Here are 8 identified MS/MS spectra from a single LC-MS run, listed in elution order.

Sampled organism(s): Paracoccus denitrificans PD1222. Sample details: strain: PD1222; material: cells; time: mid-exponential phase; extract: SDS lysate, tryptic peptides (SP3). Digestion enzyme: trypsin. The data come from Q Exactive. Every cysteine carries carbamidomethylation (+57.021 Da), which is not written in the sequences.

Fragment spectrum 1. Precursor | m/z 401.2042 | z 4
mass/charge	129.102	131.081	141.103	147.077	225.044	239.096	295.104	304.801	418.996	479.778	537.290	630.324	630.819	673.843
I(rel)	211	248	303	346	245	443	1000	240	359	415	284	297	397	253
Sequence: APSSADDAAREERVK, 0.90
Modified residues: none
Molecular formula: C64H108N22O26
Calculated mass: 1600.7805 Da
Share of listed intensity explained: 35%
Measured neutral mass: 1600.788 Da
Ions assigned: 129.102 y1-H2O | 141.103 a2 | 479.778 y8 2+ | 537.290 y9 2+ | 630.324 y11 2+ | 673.843 y12 2+

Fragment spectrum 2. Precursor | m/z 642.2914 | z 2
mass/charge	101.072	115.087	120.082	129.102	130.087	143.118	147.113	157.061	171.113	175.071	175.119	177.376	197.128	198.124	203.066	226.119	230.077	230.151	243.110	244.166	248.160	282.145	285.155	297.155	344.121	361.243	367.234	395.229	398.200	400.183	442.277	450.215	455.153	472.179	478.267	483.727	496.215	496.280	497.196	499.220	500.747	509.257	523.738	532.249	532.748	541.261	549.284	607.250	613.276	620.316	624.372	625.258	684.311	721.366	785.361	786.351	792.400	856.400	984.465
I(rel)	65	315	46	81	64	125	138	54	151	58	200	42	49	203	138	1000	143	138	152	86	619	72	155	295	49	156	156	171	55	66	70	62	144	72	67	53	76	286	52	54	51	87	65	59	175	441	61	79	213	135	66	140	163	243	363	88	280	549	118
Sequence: SDPQATAYQM(+15.99)R, 0.90
Modified residues: oxidation on M10
Molecular formula: C52H82N16O20S
Calculated mass: 1282.5612 Da
Share of listed intensity explained: 41%
Measured neutral mass: 1282.568 Da
Ions assigned: 101.072 imm(Q) | 175.071 a2 | 175.119 y1 | 203.066 b2 | 297.155 PQA internal | 398.200 PQAT internal | 450.215 y3 | 483.727 y8-H2O 2+ | 499.220 b5 | 509.257 y9-CH4SO 2+ | 532.249 y9-H2O 2+ | 532.748 y9-NH3 2+ | 541.261 y9 2+ | 613.276 y4 | 620.316 y5-CH4SO | 684.311 y5 | 721.366 y6-CH4SO | 785.361 y6 | 792.400 y7-CH4SO | 856.400 y7 | 984.465 y8

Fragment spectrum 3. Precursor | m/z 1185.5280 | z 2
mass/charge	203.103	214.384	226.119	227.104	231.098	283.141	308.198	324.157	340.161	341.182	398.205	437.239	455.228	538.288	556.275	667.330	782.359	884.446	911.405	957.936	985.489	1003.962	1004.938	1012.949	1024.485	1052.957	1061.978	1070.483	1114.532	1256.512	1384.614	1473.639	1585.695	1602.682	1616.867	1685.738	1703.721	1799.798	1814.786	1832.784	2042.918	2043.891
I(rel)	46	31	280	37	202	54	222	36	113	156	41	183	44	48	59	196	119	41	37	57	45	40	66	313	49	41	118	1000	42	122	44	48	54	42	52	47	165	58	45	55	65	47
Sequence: TEPPIETEDEDETKAETGGPQP, 0.99
Modified residues: none
Molecular formula: C98H152N24O44
Calculated mass: 2369.0394 Da
Share of listed intensity explained: 85%
Measured neutral mass: 2369.041 Da
Ions assigned: 203.103 a2 | 226.119 y2-H2O | 227.104 y2-NH3 | 231.098 b2 | 283.141 GPQ internal | 308.198 PPI internal | 324.157 y3-NH3 | 340.161 GGPQ internal | 341.182 y3 | 398.205 y4 | 437.239 EPPI internal | 455.228 y5 | 538.288 b5 | 556.275 y6 | 667.330 b6 | 884.446 y9 | 985.489 y10 | 1012.949 y19-H2O 2+ | 1061.978 y20-NH3 2+ | 1070.483 y20 2+ | 1114.532 y11 | 1256.512 b11 | 1473.639 y14 | 1602.682 y15 | 1685.738 b15 | 1703.721 y16 | 1814.786 b16 | 1832.784 y17 | 2042.918 y19

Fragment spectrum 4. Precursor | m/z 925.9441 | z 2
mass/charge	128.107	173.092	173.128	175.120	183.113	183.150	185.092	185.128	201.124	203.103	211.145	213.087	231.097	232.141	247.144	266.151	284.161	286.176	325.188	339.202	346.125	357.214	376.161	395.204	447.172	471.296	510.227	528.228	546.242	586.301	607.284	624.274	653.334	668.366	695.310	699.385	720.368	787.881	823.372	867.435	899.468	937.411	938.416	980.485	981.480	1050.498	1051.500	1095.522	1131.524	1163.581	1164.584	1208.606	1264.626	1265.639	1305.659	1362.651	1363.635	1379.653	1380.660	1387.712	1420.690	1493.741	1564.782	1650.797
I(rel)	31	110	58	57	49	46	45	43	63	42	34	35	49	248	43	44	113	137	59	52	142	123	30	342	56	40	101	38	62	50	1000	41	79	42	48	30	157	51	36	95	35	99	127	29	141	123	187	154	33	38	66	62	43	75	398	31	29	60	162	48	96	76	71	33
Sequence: VTTEDPLNNFIPDYGR, 0.90
Modified residues: none
Molecular formula: C82H123N21O28
Calculated mass: 1849.8846 Da
Share of listed intensity explained: 65%
Measured neutral mass: 1849.874 Da
Ions assigned: 173.128 a2 | 175.120 y1 | 183.113 b2-H2O | 183.150 PL-CO internal | 185.092 DP-CO internal | 201.124 b2 | 203.103 TT internal | 211.145 PL internal | 213.087 DP internal | 231.097 TE internal | 232.141 y2 | 284.161 b3-H2O | 325.188 PLN internal | 346.125 TED internal | 376.161 NNF internal | 395.204 y3 | 447.172 TTED internal | 510.227 y4 | 528.228 b5-H2O | 546.242 b5 | 586.301 PLNNF internal | 607.284 y5 | 653.334 y11 2+ | 699.385 PLNNFI internal | 720.368 y6 | 867.435 y7 | 981.480 y8 | 1095.522 y9 | 1131.524 b10 | 1208.606 y10 | 1305.659 y11 | 1420.690 y12

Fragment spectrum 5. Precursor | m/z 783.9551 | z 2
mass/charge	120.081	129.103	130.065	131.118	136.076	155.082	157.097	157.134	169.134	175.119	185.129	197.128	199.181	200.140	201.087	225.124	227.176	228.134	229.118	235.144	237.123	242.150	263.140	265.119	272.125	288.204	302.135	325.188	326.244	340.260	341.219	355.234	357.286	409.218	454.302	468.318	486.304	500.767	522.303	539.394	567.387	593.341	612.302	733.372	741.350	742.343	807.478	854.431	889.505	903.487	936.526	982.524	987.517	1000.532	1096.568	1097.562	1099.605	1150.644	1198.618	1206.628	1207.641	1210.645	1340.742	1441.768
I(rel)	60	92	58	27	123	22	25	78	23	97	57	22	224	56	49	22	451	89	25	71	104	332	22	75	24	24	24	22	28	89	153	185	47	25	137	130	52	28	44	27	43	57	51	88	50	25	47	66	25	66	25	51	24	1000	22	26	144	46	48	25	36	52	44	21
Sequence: ILIQVPGIGSAEELK, 0.90
Modified residues: none
Molecular formula: C71H123N17O22
Calculated mass: 1565.9029 Da
Share of listed intensity explained: 67%
Measured neutral mass: 1565.896 Da
Ions assigned: 129.103 y1-H2O | 155.082 PG internal | 169.134 VP-CO internal | 197.128 VP internal | 199.181 a2 | 200.140 QV-CO internal | 201.087 AE internal | 227.176 b2 | 228.134 QV internal | 242.150 IQ internal | 325.188 QVP internal | 340.260 b3 | 341.219 IQV internal | 355.234 LIQ internal | 454.302 LIQV internal | 468.318 b4 | 500.767 y10 2+ | 539.394 a5 | 567.387 b5 | 733.372 y7 | 903.487 y9 | 982.524 y10-H2O | 1000.532 y10 | 1099.605 y11 | 1340.742 y13

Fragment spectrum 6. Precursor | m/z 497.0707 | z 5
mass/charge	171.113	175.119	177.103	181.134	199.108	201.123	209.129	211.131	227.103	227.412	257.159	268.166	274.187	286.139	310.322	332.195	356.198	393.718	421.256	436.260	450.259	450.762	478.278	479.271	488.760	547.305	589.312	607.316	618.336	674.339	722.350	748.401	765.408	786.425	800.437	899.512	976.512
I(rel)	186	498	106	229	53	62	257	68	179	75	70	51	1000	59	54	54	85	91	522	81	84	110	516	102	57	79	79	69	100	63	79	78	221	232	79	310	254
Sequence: VADIHHLLPETGLHIIDEGFVR, 0.90
Modified residues: none
Molecular formula: C113H177N31O32
Calculated mass: 2480.3176 Da
Share of listed intensity explained: 65%
Measured neutral mass: 2480.317 Da
Ions assigned: 171.113 b2 | 175.119 y1 | 199.108 PE-CO internal | 211.131 y3 2+ | 227.103 PE internal | 257.159 y2-NH3 | 274.187 y2 | 286.139 b3 | 393.718 b7 2+ | 421.256 y3 | 450.259 b8 2+ | 478.278 y4 | 589.312 y5-H2O | 607.316 y5 | 722.350 y6 | 786.425 b7 | 899.512 b8

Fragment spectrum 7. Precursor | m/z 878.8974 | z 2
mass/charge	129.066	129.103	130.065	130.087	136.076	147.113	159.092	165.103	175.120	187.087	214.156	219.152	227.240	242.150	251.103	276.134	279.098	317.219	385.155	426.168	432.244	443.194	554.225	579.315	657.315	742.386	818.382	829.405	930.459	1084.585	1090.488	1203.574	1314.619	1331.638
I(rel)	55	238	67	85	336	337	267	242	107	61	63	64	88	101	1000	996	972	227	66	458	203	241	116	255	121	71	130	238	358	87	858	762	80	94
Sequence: DYFQICTSYFDAVK, 0.99
Modified residues: only the fixed ones
Molecular formula: C81H113N17O25S
Calculated mass: 1755.7814 Da
Share of listed intensity explained: 84%
Measured neutral mass: 1755.780 Da
Ions assigned: 129.103 y1-H2O | 130.087 y1-NH3 | 136.076 imm(Y) | 147.113 y1 | 214.156 QI-CO internal | 242.150 QI internal | 251.103 a2 | 276.134 FQ internal | 279.098 b2 | 317.219 y3 | 426.168 b3 | 432.244 y4 | 554.225 b4 | 579.315 y5 | 657.315 y11-H2O 2+ | 742.386 y6 | 829.405 y7 | 930.459 y8 | 1090.488 y9 | 1203.574 y10 | 1314.619 y11-NH3 | 1331.638 y11

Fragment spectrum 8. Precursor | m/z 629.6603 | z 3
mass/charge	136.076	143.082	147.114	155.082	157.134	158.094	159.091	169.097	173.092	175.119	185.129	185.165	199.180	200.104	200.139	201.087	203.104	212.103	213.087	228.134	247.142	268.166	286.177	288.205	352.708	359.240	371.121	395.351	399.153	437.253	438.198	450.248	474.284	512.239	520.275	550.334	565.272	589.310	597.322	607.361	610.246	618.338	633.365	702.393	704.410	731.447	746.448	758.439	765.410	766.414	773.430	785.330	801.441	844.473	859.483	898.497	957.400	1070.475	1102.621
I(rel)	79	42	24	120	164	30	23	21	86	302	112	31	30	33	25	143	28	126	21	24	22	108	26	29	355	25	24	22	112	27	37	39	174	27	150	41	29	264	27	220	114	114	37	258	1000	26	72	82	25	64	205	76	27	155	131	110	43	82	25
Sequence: AEFPNPEGDLLPGLYVR, 0.99
Modified residues: none
Molecular formula: C87H131N21O26
Calculated mass: 1885.9574 Da
Share of listed intensity explained: 52%
Measured neutral mass: 1885.959 Da
Ions assigned: 136.076 imm(Y) | 155.082 PG internal | 158.094 y1-NH3 | 173.092 a2 | 175.119 y1 | 201.087 b2 | 212.103 PN internal | 268.166 LPG internal | 352.708 y6 2+ | 399.153 PEGD internal | 437.253 y3 | 438.198 PNPE internal | 512.239 PEGDL internal | 550.334 y4 | 607.361 y5 | 610.246 PNPEGD internal | 704.410 y6 | 957.400 b9 | 1070.475 b10 | 1102.621 y10